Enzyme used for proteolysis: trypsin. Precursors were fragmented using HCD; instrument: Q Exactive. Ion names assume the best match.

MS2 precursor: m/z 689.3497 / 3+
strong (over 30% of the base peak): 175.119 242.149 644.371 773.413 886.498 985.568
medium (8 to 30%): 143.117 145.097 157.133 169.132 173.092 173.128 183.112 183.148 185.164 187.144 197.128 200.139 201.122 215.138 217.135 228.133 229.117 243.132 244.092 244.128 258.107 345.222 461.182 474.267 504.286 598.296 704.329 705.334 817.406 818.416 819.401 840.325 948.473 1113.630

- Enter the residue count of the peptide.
  Number of residues: 19.

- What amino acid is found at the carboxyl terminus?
  R, that is, arginine.

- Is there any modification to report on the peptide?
  No, nothing to report.

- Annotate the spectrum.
  y1: 175.12
int. QV-CO: 200.14
int. LE-CO: 215.14
int. QV: 228.13
int. QI: 242.15
int. LE: 243.13
int. DQ: 244.09
b3-H2O: 258.11
y3: 345.22
y4: 474.27
y6: 644.37
y7: 773.41
y8: 886.50
y9: 985.57
y10: 1113.63

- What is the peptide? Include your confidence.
  TSSYSADQIQVLEGLEAVR
Probability: 99%

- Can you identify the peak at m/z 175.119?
  For m/z 175.119, the assignment is y1: the last residue (R), charge 1+.